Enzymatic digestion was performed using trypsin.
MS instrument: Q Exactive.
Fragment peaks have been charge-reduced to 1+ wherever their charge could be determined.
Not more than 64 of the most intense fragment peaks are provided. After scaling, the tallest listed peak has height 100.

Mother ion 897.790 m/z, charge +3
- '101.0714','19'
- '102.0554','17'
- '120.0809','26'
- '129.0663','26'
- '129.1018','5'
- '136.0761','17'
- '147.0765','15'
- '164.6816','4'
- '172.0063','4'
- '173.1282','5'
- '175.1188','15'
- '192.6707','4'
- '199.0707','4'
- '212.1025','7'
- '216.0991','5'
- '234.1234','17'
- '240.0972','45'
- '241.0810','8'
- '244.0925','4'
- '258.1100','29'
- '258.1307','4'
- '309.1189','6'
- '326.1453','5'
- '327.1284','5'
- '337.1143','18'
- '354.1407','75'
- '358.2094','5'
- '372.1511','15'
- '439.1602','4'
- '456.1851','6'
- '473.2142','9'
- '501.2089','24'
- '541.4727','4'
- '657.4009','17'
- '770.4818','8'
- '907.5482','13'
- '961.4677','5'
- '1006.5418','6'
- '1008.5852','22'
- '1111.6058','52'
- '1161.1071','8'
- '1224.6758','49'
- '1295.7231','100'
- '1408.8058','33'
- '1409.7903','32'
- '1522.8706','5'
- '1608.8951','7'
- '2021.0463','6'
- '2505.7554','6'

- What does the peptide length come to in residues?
  A total of 23 residues.

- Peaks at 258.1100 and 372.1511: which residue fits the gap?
  Gap: 114.0411 | Match: asparagine (N) | Residue mass: 114.0429

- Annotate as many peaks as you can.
  y1 +R (175.12) | y5 (657.40) | y6 +L (770.48) | y7 +H (907.55) | y8 +T (1008.59) | y9 +C (1111.61) | y10 +L (1224.68) | y11 +A (1295.72) | y12 +I (1408.81) | y14 +SI (1608.90) | b2 +EQ (258.11) | b3 +N (372.15) | b2-H2O (240.10) | b2-NH3 (241.08) | b3-H2O (354.14) | b4-H2O (501.21) | a1 (102.06) | int SQ (216.10) | Q immonium (101.07) | F immonium (120.08) | Y immonium (136.08)

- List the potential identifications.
  EQNFYGSQESIIALCTHLQQLIR
Posterior probability: 0.99